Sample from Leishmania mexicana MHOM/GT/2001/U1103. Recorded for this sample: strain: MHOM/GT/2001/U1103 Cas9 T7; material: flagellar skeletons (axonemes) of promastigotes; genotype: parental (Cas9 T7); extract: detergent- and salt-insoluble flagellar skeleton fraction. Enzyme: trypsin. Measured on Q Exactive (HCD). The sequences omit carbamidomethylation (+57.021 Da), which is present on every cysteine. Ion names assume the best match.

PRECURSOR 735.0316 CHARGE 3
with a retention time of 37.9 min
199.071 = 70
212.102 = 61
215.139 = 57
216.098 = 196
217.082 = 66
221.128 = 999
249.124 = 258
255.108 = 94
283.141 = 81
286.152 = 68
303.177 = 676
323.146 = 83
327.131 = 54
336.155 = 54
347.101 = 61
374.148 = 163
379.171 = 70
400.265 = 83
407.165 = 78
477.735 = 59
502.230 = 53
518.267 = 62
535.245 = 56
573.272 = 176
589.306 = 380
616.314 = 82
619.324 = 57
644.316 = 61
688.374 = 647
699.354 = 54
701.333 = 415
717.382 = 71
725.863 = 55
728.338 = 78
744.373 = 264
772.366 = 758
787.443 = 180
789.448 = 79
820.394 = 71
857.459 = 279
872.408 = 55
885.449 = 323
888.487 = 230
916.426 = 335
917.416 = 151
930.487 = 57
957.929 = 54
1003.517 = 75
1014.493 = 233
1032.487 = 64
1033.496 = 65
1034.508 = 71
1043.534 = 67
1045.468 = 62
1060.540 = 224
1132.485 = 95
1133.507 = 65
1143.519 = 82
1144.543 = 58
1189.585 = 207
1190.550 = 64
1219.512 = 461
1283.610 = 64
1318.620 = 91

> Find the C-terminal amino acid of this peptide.
R, arginine.

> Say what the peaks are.
589.306 = y5+, 688.374 = y6+, 787.443 = y7+, 888.487 = y8+, 1003.517 = y9+, 1060.540 = y10+, 1189.585 = y11+, 1318.620 = y12+, 502.230 = b5+, 573.272 = b6+, 644.316 = b7+, 701.333 = b8+, 772.366 = b9+, 885.449 = b10+, 1014.493 = b11+, 1143.519 = b12+, 286.152 = y5-H2O++, 616.314 = a7+, 744.373 = a9+, 857.459 = a10+, 199.071 = DT-H2O internal, 216.098 = SGA internal, 217.082 = DT internal

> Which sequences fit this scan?
RSNSGAAGALEEGDTVVNNSVR
Chance of being right: 0.99

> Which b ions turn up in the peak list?
b5, b6, b7, b8, b9, b10, b11 and b12.

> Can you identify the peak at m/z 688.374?
m/z: 688.374 | Ion: y6+ | Description: the last 6 residues (VNNSVR), charge 1+

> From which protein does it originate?
Uncharacterized protein (LMXM_32_2880, E9B4C9), residues 195 to 216.